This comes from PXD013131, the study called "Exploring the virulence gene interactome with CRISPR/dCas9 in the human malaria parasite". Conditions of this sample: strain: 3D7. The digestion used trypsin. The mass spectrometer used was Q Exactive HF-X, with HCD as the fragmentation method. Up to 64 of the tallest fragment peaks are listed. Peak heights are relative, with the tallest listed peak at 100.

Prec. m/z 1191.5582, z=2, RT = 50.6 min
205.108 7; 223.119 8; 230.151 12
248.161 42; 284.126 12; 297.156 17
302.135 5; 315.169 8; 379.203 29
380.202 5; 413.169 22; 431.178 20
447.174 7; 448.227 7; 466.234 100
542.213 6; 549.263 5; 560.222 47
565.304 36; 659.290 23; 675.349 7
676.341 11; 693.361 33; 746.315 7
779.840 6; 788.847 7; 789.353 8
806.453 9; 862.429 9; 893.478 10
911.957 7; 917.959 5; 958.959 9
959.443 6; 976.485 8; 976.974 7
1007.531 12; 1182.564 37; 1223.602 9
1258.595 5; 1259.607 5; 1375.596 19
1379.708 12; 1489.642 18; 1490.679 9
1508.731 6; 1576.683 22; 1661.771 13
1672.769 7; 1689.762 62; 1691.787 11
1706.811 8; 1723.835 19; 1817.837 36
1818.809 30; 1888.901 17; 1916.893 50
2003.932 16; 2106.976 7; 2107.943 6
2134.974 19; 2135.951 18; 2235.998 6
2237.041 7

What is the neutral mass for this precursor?
Result 2381.102 Da; calc: (m/z − 1.00728) × 2.

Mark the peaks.
230.151 y2-H2O
248.161 y2
284.126 b3-H2O
297.156 int. VSQ-H2O
302.135 b3
315.169 int. VSQ
379.203 y3
413.169 b4-H2O
431.178 b4
447.174 int. STEE
448.227 y4-H2O
466.234 y4
542.213 b5-H2O
560.222 b5
565.304 y5
659.290 b6
675.349 y6-H2O
676.341 y6-NH3
693.361 y6
746.315 b7
779.840 b14-H2O^2
788.847 b14^2
789.353 b14^2+i
806.453 y7
862.429 y15^2
893.478 y8
911.957 y16^2
958.959 b17^2
976.485 y17^2
1007.531 y9
1182.564 p-H2O^2
1223.602 y11
1375.596 b12
1379.708 y12
1489.642 b13
1508.731 y13
1576.683 b14
1661.771 a15
1689.762 b15
1706.811 y15-NH3
1723.835 y15
1817.837 b16
1888.901 a17
1916.893 b17
2003.932 b18
2106.976 a19
2134.974 b19
2235.998 b20

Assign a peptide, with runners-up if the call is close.
(ac)-ASTEEVSQERSENSIQVSMTK (0.99)

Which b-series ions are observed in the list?
b3, b4, b5, b6, b7, b12, b13, b14, b15, b16, b17, b18, b19 and b20.

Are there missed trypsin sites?
1 left uncut: after R10.

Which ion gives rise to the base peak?
The ion observed at m/z 466.234 is y4. It represents the last 4 residues (SMTK), charge 1+.

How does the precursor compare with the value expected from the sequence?
m/z calculated: 1191.5581. Resulting error: +0.1 ppm.